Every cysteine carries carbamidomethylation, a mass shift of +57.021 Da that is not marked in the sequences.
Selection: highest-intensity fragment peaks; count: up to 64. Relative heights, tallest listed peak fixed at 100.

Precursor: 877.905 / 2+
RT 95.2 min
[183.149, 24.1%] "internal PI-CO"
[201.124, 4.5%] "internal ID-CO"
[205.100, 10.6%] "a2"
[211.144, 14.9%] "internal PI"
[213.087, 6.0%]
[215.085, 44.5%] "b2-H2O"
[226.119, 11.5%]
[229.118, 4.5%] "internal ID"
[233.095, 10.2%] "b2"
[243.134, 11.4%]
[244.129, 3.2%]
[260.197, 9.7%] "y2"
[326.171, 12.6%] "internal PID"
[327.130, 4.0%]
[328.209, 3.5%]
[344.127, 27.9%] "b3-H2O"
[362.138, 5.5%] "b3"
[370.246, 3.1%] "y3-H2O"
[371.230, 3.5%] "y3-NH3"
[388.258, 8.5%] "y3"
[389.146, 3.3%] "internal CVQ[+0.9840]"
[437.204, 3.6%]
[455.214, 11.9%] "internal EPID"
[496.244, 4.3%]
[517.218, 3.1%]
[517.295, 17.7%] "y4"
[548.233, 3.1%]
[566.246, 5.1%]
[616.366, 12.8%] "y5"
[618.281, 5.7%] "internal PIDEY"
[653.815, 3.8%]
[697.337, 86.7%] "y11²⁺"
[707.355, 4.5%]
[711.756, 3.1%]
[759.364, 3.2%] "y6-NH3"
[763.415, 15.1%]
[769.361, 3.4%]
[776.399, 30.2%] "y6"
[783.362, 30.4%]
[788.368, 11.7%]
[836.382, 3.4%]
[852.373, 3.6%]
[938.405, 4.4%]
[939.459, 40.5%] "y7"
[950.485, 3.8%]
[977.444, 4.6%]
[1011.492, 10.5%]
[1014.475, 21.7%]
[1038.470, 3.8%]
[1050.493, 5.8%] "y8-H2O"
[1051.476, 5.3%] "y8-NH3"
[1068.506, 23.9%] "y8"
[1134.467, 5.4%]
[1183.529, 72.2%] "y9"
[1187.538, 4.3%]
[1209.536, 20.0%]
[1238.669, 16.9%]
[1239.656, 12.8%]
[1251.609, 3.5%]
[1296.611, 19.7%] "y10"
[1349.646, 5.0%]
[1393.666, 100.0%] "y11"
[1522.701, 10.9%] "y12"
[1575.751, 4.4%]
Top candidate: MTEPIDEYCVQ[+0.9840]QLK
Certainty: 99%
Other possibilities: nothing close
Elemental formula: C75H119N17O27S2 | Neutral mass: 1753.795 Da | Residues whose order the peaks leave open: M1-T2, L13-K14

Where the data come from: The biological source of the sample is Homo sapiens. Experimental condition: run type: fraction series; material: cell lysate tryptic digest; method: 2D SCX-RP UHPLC-MS/MS, long gradients; fraction: SCX 10 mM salt step. Fragmentation = HCD.